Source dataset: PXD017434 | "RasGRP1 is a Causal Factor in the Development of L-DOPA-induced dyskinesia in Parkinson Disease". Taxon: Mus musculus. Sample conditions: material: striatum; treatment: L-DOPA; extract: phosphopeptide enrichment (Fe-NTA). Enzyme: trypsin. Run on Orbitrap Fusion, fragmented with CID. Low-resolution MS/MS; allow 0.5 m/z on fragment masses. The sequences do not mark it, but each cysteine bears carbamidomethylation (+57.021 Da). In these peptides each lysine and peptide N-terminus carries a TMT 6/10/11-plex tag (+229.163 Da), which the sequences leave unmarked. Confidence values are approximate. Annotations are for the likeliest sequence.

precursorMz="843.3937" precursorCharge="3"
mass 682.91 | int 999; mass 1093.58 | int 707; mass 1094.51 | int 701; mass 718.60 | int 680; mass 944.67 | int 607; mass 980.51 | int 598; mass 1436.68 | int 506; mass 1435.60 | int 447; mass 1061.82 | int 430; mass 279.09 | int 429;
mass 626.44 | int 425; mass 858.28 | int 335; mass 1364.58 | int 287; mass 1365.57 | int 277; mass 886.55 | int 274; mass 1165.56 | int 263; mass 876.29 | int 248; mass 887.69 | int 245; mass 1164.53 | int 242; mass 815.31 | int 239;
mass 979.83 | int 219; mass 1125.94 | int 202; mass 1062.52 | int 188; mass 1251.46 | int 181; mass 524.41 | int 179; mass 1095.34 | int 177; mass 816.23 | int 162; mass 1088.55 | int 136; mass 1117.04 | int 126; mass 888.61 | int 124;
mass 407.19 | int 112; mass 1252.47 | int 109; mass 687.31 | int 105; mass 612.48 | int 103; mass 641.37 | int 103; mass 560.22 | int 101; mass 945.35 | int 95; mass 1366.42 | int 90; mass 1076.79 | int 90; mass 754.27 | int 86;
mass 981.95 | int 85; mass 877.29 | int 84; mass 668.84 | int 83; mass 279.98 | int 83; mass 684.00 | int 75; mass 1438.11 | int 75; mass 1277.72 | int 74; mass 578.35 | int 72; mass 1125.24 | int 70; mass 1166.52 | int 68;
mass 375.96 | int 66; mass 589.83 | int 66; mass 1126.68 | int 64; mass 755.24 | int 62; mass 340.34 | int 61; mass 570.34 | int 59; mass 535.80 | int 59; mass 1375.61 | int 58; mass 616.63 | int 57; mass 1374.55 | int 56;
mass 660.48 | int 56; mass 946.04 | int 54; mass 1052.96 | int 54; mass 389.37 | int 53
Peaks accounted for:
- 279.09: y2
- 407.19: y3
- 570.34: y4
- 626.44: b8²⁺
- 641.37: y5
- 682.91: b9²⁺
- 718.60: b10²⁺
- 754.27: y6
- 944.67: b14²⁺
- 979.83: b15²⁺
- 1061.82: b16²⁺
- 1093.58: y9
- 1125.94: b17²⁺
- 1164.53: y10
- 1251.46: b8
- 1252.47: b8+i
- 1277.72: y11
- 1364.58: b9
- 1365.57: b9+i
- 1435.60: b10
Hits: {"TFCGTPDY(+79.97)IAPEIIAYQPY": "tentative", "TFCGT(+79.97)PDYIAPEIIAYQPY": "tentative", "T(+79.97)FCGTPDYIAPEIIAYQPY": "doubtful"}
Too few site-determining ions to place the modification firmly.
Precursor neutral mass: 2527.159 Da